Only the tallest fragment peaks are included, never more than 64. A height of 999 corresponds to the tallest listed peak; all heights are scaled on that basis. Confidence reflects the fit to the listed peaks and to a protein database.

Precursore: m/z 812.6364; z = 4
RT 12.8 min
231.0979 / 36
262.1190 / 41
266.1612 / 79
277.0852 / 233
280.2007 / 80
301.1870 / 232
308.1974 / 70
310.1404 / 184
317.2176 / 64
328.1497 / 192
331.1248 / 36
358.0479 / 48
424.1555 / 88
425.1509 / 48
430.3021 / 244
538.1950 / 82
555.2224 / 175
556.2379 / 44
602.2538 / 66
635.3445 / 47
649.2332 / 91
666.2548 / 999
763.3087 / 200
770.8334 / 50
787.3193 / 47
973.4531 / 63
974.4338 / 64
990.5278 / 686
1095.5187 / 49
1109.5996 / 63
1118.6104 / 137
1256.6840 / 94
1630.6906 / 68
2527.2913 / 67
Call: M(ox)EFNQPPLPTEIDDDAYHKPSFNDLGLK (good)
Modifications: oxidation on M1; Chemical formula: C145H215N35O48S; Calculated monoisotopic mass: 3246.5179 Da; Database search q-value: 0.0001; Observed mass: 3246.516 Da
Ions assigned: 231.0979: internal-TE; 262.1190: internal-FN; 266.1612: internal-HK; 277.0852: b2; 308.1974: internal-PPL; 310.1404: internal-PTE-H2O; 317.2176: y3; 328.1497: internal-PTE; 424.1555: b3; 430.3021: y4; 538.1950: b4; 602.2538: b5-CH4SO; 649.2332: b5-NH3; 666.2548: b5; 763.3087: b6; 973.4531: b8; 990.5278: y9; 1118.6104: y10

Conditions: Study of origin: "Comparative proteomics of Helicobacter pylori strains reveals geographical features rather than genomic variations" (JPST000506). Recorded for this sample: organism: Helicobacter pylori. Digestion: trypsin.